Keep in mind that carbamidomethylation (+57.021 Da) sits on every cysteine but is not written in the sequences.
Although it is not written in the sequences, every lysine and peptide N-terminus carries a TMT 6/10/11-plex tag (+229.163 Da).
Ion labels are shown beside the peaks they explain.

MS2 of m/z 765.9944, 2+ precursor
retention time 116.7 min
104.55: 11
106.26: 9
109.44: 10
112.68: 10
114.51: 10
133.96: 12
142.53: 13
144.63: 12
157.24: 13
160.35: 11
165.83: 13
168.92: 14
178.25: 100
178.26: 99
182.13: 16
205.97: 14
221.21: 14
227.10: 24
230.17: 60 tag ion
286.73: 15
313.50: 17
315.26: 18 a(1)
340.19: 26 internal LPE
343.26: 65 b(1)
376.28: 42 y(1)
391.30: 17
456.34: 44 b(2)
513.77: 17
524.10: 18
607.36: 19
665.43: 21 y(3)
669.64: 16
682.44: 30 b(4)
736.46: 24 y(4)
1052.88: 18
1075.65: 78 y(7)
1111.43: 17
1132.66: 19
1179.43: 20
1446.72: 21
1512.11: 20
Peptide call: LLPEIAW[Trp->Kynurenin]VK
Confidence in the match: 0.90
Mods: oxidation to kynurenine on W7
Calculated mass: 1529.9587 Da
Matched intensity: 39%
Source protein: 4-diphosphocytidyl-2-C-methyl-D-erythritol kinase (ispE, B8FY51)
Position in protein: 224-232
Observed mass: 1529.974 Da
Order not shown by the fragments: P3-E4, W7-V8

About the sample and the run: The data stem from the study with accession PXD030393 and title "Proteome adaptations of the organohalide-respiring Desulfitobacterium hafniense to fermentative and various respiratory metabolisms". The sample was obtained from Desulfitobacterium hafniense DCB-2. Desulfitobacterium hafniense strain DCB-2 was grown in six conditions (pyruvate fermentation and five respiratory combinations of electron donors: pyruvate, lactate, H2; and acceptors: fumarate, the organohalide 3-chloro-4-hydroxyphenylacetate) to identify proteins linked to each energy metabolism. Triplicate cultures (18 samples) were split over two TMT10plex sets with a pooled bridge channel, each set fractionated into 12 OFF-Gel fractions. Sample details: strain: DCB-2; material: cells; extract: OFF-Gel peptide fraction; fraction: 05. The peptides result from digestion with trypsin. Instrument: Orbitrap Fusion Lumos, HCD.